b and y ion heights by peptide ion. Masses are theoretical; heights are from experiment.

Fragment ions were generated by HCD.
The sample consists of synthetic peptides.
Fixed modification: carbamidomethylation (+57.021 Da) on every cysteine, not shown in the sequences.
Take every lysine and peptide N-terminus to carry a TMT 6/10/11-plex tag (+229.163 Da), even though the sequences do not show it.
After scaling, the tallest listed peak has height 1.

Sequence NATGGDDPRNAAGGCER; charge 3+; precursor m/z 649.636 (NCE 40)
175.119	0.11 (y1)
304.162	0.01 (y2)
344.213	0.09 (b1)
415.250	0.07 (b2)
495.730	0.02 (y9^2)
516.298	0.05 (b3)
544.257	1.00 (y10^2)
573.319	0.02 (b4)
578.235	0.05 (y5)
630.341	0.01 (b5)
649.272	0.05 (y6)
720.309	0.05 (y7)
745.368	0.08 (b6)
834.352	0.14 (y8)
860.395	0.34 (b7)

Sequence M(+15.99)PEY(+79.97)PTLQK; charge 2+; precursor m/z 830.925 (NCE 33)
376.276	0.36 (y1)
377.206	1.00 (b1)
408.263	0.02 (y5^2)
504.334	0.24 (y2)
603.301	0.07 (b3)
617.418	0.09 (y3)
642.826	0.27 (y8^2)
718.466	0.02 (y4)
815.519	0.40 (y5)
846.331	0.09 (b4)
1058.548	0.09 (y6)
1157.515	0.02 (b7)
1284.644	0.48 (y8)

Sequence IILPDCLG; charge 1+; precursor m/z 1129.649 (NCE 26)
343.254	0.21 (b1)
456.338	0.43 (b2)
561.234	0.16 (y5)
569.422	1.00 (b3)
674.318	0.08 (y6)
781.502	0.17 (b5)
787.402	0.02 (y7)
941.533	0.03 (b6)
1054.617	0.02 (b7)

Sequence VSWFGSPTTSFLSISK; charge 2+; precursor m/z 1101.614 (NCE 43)
329.239	0.83 (b1)
376.276	0.34 (y1)
416.271	1.00 (b2)
463.308	0.58 (y2)
576.392	0.18 (y3)
602.350	0.42 (b3)
663.424	0.29 (y4)
749.418	0.23 (b4)
776.508	0.12 (y5)
806.440	0.25 (b5)
893.472	0.26 (b6)
923.576	0.06 (y6)
1010.608	0.04 (y7)
1091.572	0.04 (b8)
1111.656	0.03 (y8)
1279.652	0.02 (b10)
1309.756	0.02 (y10)

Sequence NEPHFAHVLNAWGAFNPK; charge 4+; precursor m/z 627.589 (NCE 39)
237.168	0.21 (y2^2)
294.189	0.02 (y3^2)
344.213	0.03 (b1)
354.187	0.09 (b4^2)
354.849	0.01 (b7^3)
376.276	0.33 (y1)
387.872	0.02 (b8^3)
425.566	0.01 (b9^3)
427.722	0.05 (b5^2)
463.240	0.08 (b6^2)
463.581	0.11 (b10^3)
473.256	0.18 (b2)
473.328	1.00 (y2)
487.260	0.05 (b11^3)
531.770	0.38 (b7^2)
549.286	0.01 (b12^3)
568.293	0.21 (b13^3)
581.304	0.27 (b8^2)
587.371	0.14 (y3)
637.846	0.14 (b9^2)
694.867	0.28 (b10^2)
707.367	0.08 (b4)
730.386	0.38 (b11^2)
734.440	0.06 (y4)
805.477	0.02 (y5)
823.425	0.03 (b12^2)
827.457	0.01 (y13^2)
851.936	0.22 (b13^2)
854.436	0.08 (b5)
862.498	0.03 (y6)
887.455	0.08 (b14^2)
925.473	0.12 (b6)
1062.532	0.04 (b7)
1161.600	0.02 (b8)

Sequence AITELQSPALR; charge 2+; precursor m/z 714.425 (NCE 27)
175.119	0.67 (y1)
301.207	1.00 (b1)
414.291	0.67 (b2)
644.382	0.67 (b4)
784.468	0.33 (y7)
1014.558	0.33 (y9)

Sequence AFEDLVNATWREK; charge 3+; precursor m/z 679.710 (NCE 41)
301.207	0.36 (b1)
331.213	0.02 (y3^2)
376.276	0.30 (y1)
424.253	0.05 (y4^2)
448.276	0.16 (b2)
474.777	0.03 (y5^2)
505.318	0.30 (y2)
510.295	0.05 (y6^2)
567.317	0.04 (y7^2)
577.318	0.15 (b3)
616.851	0.04 (y8^2)
661.419	0.03 (y3)
673.393	0.24 (y9^2)
692.345	1.00 (b4)
730.907	0.07 (y10^2)
766.907	0.03 (b11^2)
795.428	0.05 (y11^2)
805.429	0.50 (b5)
847.499	0.04 (y4)
868.962	0.09 (y12^2)
904.498	0.24 (b6)
948.546	0.05 (y5)
1018.541	0.09 (b7)
1019.584	0.10 (y6)
1089.578	0.05 (b8)
1133.626	0.13 (y7)
1232.695	0.07 (y8)
1345.779	0.03 (y9)
1460.806	0.03 (y10)
1589.849	0.02 (y11)

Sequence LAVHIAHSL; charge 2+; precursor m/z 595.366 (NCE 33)
110.071	0.65 (imm. H)
132.102	0.05 (y1)
219.134	0.04 (y2)
325.713	0.59 (b4^2)
339.190	0.03 (y6^2)
343.254	0.07 (b1)
356.193	0.65 (y3)
382.255	0.30 (b5^2)
414.291	0.17 (b2)
417.774	0.46 (b6^2)
427.230	0.22 (y4)
486.303	0.61 (b7^2)
513.360	0.41 (b3)
529.819	0.47 (b8^2)
540.314	0.07 (y5)
650.419	0.88 (b4)
677.373	0.05 (y6)
763.503	0.62 (b5)
834.540	1.00 (b6)

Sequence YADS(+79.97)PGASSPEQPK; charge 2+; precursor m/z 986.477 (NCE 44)
376.276	0.34 (y1)
393.234	0.54 (b1)
464.271	0.30 (b2)
473.328	1.00 (y2)
579.298	0.57 (b3)
601.387	0.06 (y3)
827.482	0.10 (y5)

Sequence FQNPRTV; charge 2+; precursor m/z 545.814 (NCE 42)
118.086	0.06 (y1)
219.134	0.16 (y2)
375.235	0.03 (y3)
377.239	0.45 (b1)
436.751	0.25 (b5^2)
472.288	0.37 (y4)
487.274	0.08 (b6^2)
505.297	0.81 (b2)
586.331	0.10 (y5)
619.340	1.00 (b3)
714.389	0.19 (y6)
716.393	0.12 (b4)

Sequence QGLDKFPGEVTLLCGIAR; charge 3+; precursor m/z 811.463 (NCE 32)
120.081	0.02 (imm. F)
175.119	0.27 (y1)
246.156	0.04 (y2)
358.229	0.24 (b1)
415.250	0.05 (b2)
416.262	0.06 (y4)
500.813	0.29 (b5^2)
528.334	0.07 (b3)
574.347	1.00 (b6^2)
576.292	0.09 (y5)
622.874	0.07 (b7^2)
643.361	0.71 (b4)
651.385	0.13 (b8^2)
689.376	0.12 (y6)
715.906	0.43 (b9^2)
765.440	0.25 (b10^2)
802.460	0.15 (y7)
815.964	0.24 (b11^2)
872.506	0.22 (b12^2)
895.513	0.80 (y14^2)
903.508	0.22 (y8)
929.048	0.18 (b13^2)
953.027	0.07 (y15^2)
1000.619	0.04 (b5)
1002.576	0.19 (y9)
1009.063	0.06 (b14^2)
1009.569	0.09 (y16^2)
1037.574	0.20 (b15^2)
1038.080	0.50 (y17^2)
1094.116	0.11 (b16^2)
1129.635	0.19 (b17^2)
1131.619	0.09 (y10)
1147.688	0.08 (b6)
1188.641	0.09 (y11)
1285.693	0.53 (y12)
1432.762	0.07 (y13)

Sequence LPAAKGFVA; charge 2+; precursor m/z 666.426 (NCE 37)
189.123	0.01 (y2)
343.254	1.00 (b1)
440.307	0.02 (b2)
470.323	0.08 (b5^2)
495.303	0.11 (y8^2)
498.834	0.07 (b6^2)
511.344	0.05 (b3)
572.368	0.26 (b7^2)
582.381	0.04 (b4)
621.902	0.15 (b8^2)
750.471	0.07 (y5)
821.508	0.08 (y6)
892.545	0.04 (y7)
989.598	0.67 (y8)

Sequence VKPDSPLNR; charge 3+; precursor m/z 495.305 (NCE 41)
175.119	0.55 (y1)
289.162	0.05 (y2)
329.239	0.23 (b1)
343.752	0.26 (b2^2)
402.246	0.02 (y3)
449.792	0.94 (b4^2)
493.308	0.65 (b5^2)
499.299	0.13 (y4)
541.834	0.05 (b6^2)
578.338	0.16 (y8^2)
586.331	1.00 (y5)
598.376	0.07 (b7^2)
655.398	0.12 (b8^2)
686.497	0.03 (b2)
701.358	0.05 (y6)
798.410	0.29 (y7)
898.576	0.02 (b4)